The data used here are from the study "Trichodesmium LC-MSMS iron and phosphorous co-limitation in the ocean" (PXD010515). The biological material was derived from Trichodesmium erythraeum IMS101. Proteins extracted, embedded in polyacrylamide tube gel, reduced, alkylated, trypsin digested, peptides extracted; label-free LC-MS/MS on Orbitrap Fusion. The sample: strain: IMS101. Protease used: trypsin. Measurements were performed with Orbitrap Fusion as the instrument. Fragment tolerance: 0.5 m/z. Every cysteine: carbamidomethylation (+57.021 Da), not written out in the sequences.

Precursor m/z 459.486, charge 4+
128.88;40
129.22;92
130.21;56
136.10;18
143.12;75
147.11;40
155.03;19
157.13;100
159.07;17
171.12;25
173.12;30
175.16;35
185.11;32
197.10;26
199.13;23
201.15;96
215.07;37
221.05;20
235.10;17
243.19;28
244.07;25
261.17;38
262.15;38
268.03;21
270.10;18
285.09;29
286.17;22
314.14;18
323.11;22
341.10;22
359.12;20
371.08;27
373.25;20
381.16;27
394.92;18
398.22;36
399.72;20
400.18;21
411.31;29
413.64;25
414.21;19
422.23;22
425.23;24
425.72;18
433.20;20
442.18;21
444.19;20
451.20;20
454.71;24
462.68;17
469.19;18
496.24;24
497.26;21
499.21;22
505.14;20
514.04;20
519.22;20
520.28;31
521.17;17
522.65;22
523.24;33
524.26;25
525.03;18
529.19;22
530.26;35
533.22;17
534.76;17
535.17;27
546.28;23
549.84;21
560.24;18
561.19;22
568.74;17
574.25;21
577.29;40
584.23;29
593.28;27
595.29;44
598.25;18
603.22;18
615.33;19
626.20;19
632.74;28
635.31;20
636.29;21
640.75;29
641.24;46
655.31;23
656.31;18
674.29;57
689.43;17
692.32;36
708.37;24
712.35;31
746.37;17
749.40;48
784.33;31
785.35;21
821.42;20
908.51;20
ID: ALEIKPDFHEAWHNK
Reliability: 99%
PTMs: none | Elemental formula: C85H123N23O23 | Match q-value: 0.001 | Protein match: Tetratricopeptide TPR_2 (Tery_3996, Q10XK5) | Organism: Trichodesmium erythraeum | Order not shown by the fragments: A1-L2, I4-K5, P6-D7, F8-H9
Peak annotations: 147.11 [y1], 261.17 [y2], 398.22 [y3], 584.23 [y4], 655.31 [y5], 784.33 [y6], 534.76 [y8++], 641.24 [y10++], 185.11 [b2], 314.14 [b3], 243.19 [y2-H2O], 381.16 [y3-NH3], 157.13 [a2], 159.07 [imm(W)], 785.35 [y6 iso1]